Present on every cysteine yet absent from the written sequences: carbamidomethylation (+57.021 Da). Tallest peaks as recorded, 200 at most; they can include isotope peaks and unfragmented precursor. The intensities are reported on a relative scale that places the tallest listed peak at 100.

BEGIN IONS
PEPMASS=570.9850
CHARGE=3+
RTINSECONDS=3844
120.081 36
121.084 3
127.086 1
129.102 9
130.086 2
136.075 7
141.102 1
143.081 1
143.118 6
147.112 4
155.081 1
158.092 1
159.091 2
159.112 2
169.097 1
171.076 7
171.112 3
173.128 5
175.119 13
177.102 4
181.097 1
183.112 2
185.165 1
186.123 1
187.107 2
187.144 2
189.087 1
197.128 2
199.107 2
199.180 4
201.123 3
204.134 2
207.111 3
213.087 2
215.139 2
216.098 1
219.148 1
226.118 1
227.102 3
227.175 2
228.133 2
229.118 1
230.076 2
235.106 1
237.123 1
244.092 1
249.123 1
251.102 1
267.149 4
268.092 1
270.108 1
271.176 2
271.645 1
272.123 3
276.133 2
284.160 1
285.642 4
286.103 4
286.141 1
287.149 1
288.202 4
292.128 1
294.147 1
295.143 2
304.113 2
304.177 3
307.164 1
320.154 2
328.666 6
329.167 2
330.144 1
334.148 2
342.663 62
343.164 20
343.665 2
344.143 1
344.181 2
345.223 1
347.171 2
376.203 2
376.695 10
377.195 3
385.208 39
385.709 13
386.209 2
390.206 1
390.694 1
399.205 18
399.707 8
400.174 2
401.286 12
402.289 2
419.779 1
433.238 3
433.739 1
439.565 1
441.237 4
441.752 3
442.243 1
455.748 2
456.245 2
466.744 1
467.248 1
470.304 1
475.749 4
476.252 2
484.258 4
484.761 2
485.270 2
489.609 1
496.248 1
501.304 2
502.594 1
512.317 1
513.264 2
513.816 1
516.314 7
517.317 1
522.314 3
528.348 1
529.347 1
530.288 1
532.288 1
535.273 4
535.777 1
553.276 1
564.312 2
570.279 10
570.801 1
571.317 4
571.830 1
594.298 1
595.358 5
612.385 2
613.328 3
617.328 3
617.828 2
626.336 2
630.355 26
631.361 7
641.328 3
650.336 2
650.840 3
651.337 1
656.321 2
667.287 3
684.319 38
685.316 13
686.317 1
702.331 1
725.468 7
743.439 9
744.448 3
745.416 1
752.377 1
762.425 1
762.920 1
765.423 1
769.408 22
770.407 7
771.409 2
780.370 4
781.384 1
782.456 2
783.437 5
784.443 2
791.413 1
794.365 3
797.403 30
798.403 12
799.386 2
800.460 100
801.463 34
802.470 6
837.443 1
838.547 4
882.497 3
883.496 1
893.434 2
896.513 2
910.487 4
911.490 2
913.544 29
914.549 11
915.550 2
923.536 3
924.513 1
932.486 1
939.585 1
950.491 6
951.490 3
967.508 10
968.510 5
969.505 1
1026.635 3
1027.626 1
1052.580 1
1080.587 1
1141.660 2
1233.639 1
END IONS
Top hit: FRHENIIGINDIIR at M+1, probability 0.90
Modified residues: none
Elemental formula: C76H124N24O21
Calculated monoisotopic mass: 1708.9373 Da
Bond coverage: 12 of 13
Protein: Mitogen-activated protein kinase 1 (MAPK1, P28482)
Location: 78-91
Residues whose order the peaks leave open: F1-R2
Identified fragments:
| m/z | ion |
|---|---|
| 175.119 | y1 |
| 288.202 | y2 |
| 401.286 | y3 |
| 516.314 | y4 |
| 630.355 | y5 |
| 743.439 | y6 |
| 800.460 | y7 |
| 913.544 | y8 |
| 1026.635 | y9 |
| 513.816 | y9 2+ |
| 304.177 | b2 |
| 441.237 | b3 |
| 285.642 | b4 2+ |
| 684.319 | b5 |
| 342.663 | b5 2+ |
| 797.403 | b6 |
| 399.205 | b6 2+ |
| 910.487 | b7 |
| 455.748 | b7 2+ |
| 967.508 | b8 |
| 484.258 | b8 2+ |
| 1080.587 | b9 |
| 158.092 | y1-NH3 |
| 271.176 | y2-NH3 |
| 613.328 | y5-NH3 |
| 782.456 | y7-H2O |
| 783.437 | y7-NH3 |
| 896.513 | y8-NH3 |
| 287.149 | b2-NH3 |
| 667.287 | b5-NH3 |
| 334.148 | b5-NH3 2+ |
| 780.370 | b6-NH3 |
| 390.694 | b6-NH3 2+ |
| 950.491 | b8-NH3 |
| 475.749 | b8-NH3 2+ |
| 532.288 | b9-NH3 2+ |
| 656.321 | a5 |
| 769.408 | a6 |
| 882.497 | a7 |
| 143.118 | internal-IG-CO |
| 171.112 | internal-IG |
| 199.180 | internal-II-CO |
| 201.123 | internal-DI-CO |
| 216.098 | internal-EN-CO |
| 227.175 | internal-II |
| 228.133 | internal-NI |
| 229.118 | internal-DI |
| 230.076 | internal-ND |
| 244.092 | internal-EN |
| 456.245 | internal-INDI |
| 120.081 | F immonium |
| 121.084 | F immonium isotope |
| 286.141 | b4 2+ isotope |
| 343.164 | b5 2+ isotope |
| 343.665 | b5 2+ 2nd isotope |
| 399.707 | b6 2+ isotope |
| 402.289 | y3 isotope |
| 442.243 | b3 isotope |
| 476.252 | b8-NH3 2+ isotope |
| 484.761 | b8 2+ isotope |
| 517.317 | y4 isotope |
| 631.361 | y5 isotope |
| 744.448 | y6 isotope |
| 770.407 | a6 isotope |
| 771.409 | a6 2nd isotope |
| 784.443 | y7-NH3 isotope |
| 798.403 | b6 isotope |
| 801.463 | y7 isotope |
| 802.470 | y7 2nd isotope |
| 883.496 | a7 isotope |
| 911.490 | b7 isotope |
| 914.549 | y8 isotope |
| 915.550 | y8 2nd isotope |
| 951.490 | b8-NH3 isotope |
| 968.510 | b8 isotope |
| 969.505 | b8 2nd isotope |

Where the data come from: Sample origin: Homo sapiens. Conditions of this sample: material: lung tissue; clinical group: adjacent non-malignant lung tissue; method: nanoLC-MS/MS, Q Exactive Plus, data-dependent, label-free. Enzymatic digestion was performed using trypsin. The technique used to fragment the peptides was HCD.